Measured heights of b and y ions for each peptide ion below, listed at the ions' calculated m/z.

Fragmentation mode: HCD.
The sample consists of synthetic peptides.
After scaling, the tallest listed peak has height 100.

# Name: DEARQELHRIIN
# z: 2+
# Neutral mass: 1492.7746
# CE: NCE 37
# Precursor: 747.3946
Mass | I(rel) | label
--- | --- | ---
133.061 | 15 | y(1)
245.077 | 49 | b(2)
246.145 | 10 | y(2)
316.114 | 11 | b(3)
472.215 | 23 | b(4)
490.233 | 21 | b(8)^2
511.791 | 5 | y(8)^2
515.330 | 16 | y(4)
568.284 | 92 | b(9)^2
589.841 | 3 | y(9)^2
600.274 | 5 | b(5)
624.826 | 38 | b(10)^2
625.360 | 90 | y(10)^2
652.389 | 18 | y(5)
681.368 | 100 | b(11)^2
689.881 | 93 | y(11)^2
729.316 | 41 | b(6)
765.473 | 23 | y(6)
842.400 | 38 | b(7)
894.516 | 10 | y(7)
979.459 | 21 | b(8)
1022.574 | 16 | y(8)

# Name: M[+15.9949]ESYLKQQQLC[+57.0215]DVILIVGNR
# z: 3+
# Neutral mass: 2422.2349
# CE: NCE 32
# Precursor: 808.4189
Mass | I(rel) | label
--- | --- | ---
175.119 | 11 | y(1)
277.085 | 32 | b(2)
346.183 | 33 | y(3)
364.117 | 15 | b(3)
445.252 | 28 | y(4)
512.742 | 9 | b(8)^2
558.336 | 57 | y(5)
576.771 | 14 | b(9)^2
640.265 | 12 | b(5)
671.420 | 89 | y(6)
713.329 | 6 | b(11)^2
768.360 | 7 | b(6)
770.842 | 24 | b(12)^2
784.504 | 100 | y(7)
820.376 | 7 | b(13)^2
883.572 | 22 | y(8)
896.418 | 8 | b(7)
998.599 | 29 | y(9)
1024.477 | 10 | b(8)
1074.086 | 6 | y(18)^2
1158.630 | 44 | y(10)
1265.620 | 8 | b(10)
1271.714 | 24 | y(11)

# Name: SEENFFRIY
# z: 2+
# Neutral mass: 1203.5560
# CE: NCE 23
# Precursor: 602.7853
Mass | I(rel) | label
--- | --- | ---
182.081 | 47 | y(1)
217.082 | 100 | b(2)
295.165 | 36 | y(2)
346.124 | 31 | b(3)
373.205 | 2 | y(5)^2
430.227 | 1 | y(6)^2
451.266 | 50 | y(3)
455.706 | 45 | b(7)^2
460.167 | 18 | b(4)
494.748 | 22 | y(7)^2
512.248 | 21 | b(8)^2
559.269 | 4 | y(8)^2
598.335 | 85 | y(4)
607.236 | 26 | b(5)
745.403 | 35 | y(5)
754.304 | 5 | b(6)
859.446 | 45 | y(6)
910.405 | 29 | b(7)
988.489 | 62 | y(7)
1023.489 | 24 | b(8)

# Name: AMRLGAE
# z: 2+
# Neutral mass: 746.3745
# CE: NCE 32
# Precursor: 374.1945
Mass | I(rel) | label
--- | --- | ---
148.060 | 100 | y(1)
203.085 | 3 | b(2)
219.098 | 17 | y(2)
265.149 | 2 | b(5)^2
276.119 | 2 | y(3)
359.186 | 41 | b(3)
472.270 | 8 | b(4)
529.292 | 76 | b(5)
545.304 | 78 | y(5)
600.329 | 50 | b(6)
676.345 | 57 | y(6)

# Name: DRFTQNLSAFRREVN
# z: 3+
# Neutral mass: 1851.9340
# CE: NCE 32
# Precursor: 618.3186
Mass | I(rel) | label
--- | --- | ---
133.061 | 100 | y(1)
648.310 | 50 | b(5)
717.876 | 50 | y(12)^2
762.353 | 100 | b(6)
791.410 | 100 | y(13)^2

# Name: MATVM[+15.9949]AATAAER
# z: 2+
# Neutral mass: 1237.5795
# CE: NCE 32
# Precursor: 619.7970
Mass | I(rel) | label
--- | --- | ---
175.119 | 14 | y(1)
203.085 | 30 | b(2)
304.133 | 35 | b(3)
375.199 | 14 | y(3)
403.201 | 5 | b(4)
418.700 | 20 | y(8)^2
446.236 | 14 | y(4)
468.234 | 12 | y(9)^2
518.758 | 3 | y(10)^2
547.283 | 37 | y(5)
550.236 | 2 | b(5)
554.277 | 1 | y(11)^2
618.321 | 51 | y(6)
621.273 | 1 | b(6)
689.358 | 96 | y(7)
836.393 | 100 | y(8)
935.461 | 22 | y(9)
1036.509 | 16 | y(10)
1107.546 | 5 | y(11)

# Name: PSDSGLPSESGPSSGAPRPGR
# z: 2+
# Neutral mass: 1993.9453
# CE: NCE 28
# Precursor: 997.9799
Mass | I(rel) | label
--- | --- | ---
175.119 | 1 | y(1)
300.119 | 3 | b(3)
329.193 | 6 | y(3)
444.173 | 2 | b(5)
557.257 | 5 | b(6)
582.347 | 2 | y(5)
719.855 | 14 | y(15)^2
776.397 | 2 | y(16)^2
804.908 | 4 | y(17)^2
848.424 | 100 | y(18)^2
870.384 | 3 | b(9)
905.938 | 6 | y(19)^2
949.454 | 1 | y(20)^2
1125.576 | 6 | y(12)
1438.703 | 7 | y(15)
1666.767 | 3 | b(18)

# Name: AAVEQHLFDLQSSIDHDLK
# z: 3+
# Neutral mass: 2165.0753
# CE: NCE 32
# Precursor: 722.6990
Mass | I(rel) | label
--- | --- | ---
143.081 | 43 | b(2)
147.113 | 26 | y(1)
242.150 | 33 | b(3)
256.645 | 2 | y(4)^2
260.197 | 58 | y(2)
314.158 | 2 | y(5)^2
370.701 | 3 | y(6)^2
371.193 | 11 | b(4)
375.224 | 16 | y(3)
414.217 | 7 | y(7)^2
448.735 | 2 | b(8)^2
457.733 | 12 | y(8)^2
499.251 | 4 | b(5)
506.248 | 16 | b(9)^2
512.283 | 55 | y(4)
521.762 | 3 | y(9)^2
562.790 | 4 | b(10)^2
578.304 | 4 | y(10)^2
626.820 | 3 | b(11)^2
627.310 | 47 | y(5)
635.817 | 2 | y(11)^2
636.310 | 28 | b(6)
670.336 | 3 | b(12)^2
709.352 | 4 | y(12)^2
740.394 | 25 | y(6)
749.394 | 29 | b(7)
765.894 | 3 | y(13)^2
827.426 | 39 | y(7)
834.423 | 13 | y(14)^2
896.462 | 29 | b(8)
898.452 | 5 | y(15)^2
914.458 | 100 | y(8)
953.950 | 16 | b(17)^2
962.974 | 8 | y(16)^2
1010.492 | 2 | b(18)^2
1011.489 | 75 | b(9)
1012.508 | 50 | y(17)^2
1042.516 | 11 | y(9)
1048.026 | 2 | y(18)^2
1124.573 | 22 | b(10)
1155.600 | 8 | y(10)
1252.632 | 5 | b(11)
1270.627 | 7 | y(11)
1417.696 | 9 | y(12)
1530.780 | 4 | y(13)
1654.807 | 1 | b(15)

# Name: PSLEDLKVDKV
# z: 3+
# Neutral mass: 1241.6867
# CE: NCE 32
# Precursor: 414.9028
Mass | I(rel) | label
--- | --- | ---
118.086 | 37 | y(1)
185.092 | 67 | b(2)
246.181 | 67 | y(2)
294.689 | 26 | y(5)^2
298.176 | 25 | b(3)
351.231 | 44 | y(6)^2
361.208 | 65 | y(3)
408.745 | 8 | y(7)^2
427.219 | 38 | b(4)
460.277 | 88 | y(4)
473.266 | 13 | y(8)^2
499.264 | 6 | b(9)^2
529.808 | 15 | y(9)^2
542.246 | 100 | b(5)
573.324 | 23 | y(10)^2
588.372 | 67 | y(5)
655.330 | 9 | b(6)
701.456 | 25 | y(6)
816.483 | 29 | y(7)
945.525 | 54 | y(8)

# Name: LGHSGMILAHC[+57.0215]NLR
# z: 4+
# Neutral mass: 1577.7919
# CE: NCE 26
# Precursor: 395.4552
Mass | I(rel) | label
--- | --- | ---
175.119 | 11 | y(1)
201.627 | 2 | y(3)^2
288.203 | 3 | y(2)
292.136 | 3 | b(6)^2
295.157 | 3 | y(7)^3
308.172 | 5 | b(3)
348.679 | 1 | b(7)^2
350.171 | 95 | y(5)^2
385.690 | 66 | y(6)^2
402.246 | 18 | y(3)
442.232 | 100 | y(7)^2
452.225 | 11 | b(5)
489.243 | 55 | y(13)^3
498.774 | 39 | y(8)^2
562.277 | 57 | y(4)
564.294 | 9 | y(9)^2
583.266 | 53 | b(6)
592.805 | 11 | y(10)^2
636.321 | 31 | y(11)^2
696.350 | 11 | b(7)
699.336 | 29 | y(5)
770.373 | 27 | y(6)
883.457 | 9 | y(7)

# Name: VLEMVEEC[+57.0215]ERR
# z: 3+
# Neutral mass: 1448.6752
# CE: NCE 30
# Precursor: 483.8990
Mass | I(rel) | label
--- | --- | ---
175.119 | 5 | y(1)
213.160 | 11 | b(2)
310.650 | 2 | y(4)^2
331.220 | 6 | y(2)
375.172 | 5 | y(5)^2
439.693 | 5 | y(6)^2
489.227 | 7 | y(7)^2
554.747 | 28 | y(8)^2
619.269 | 100 | y(9)^2
675.811 | 40 | y(10)^2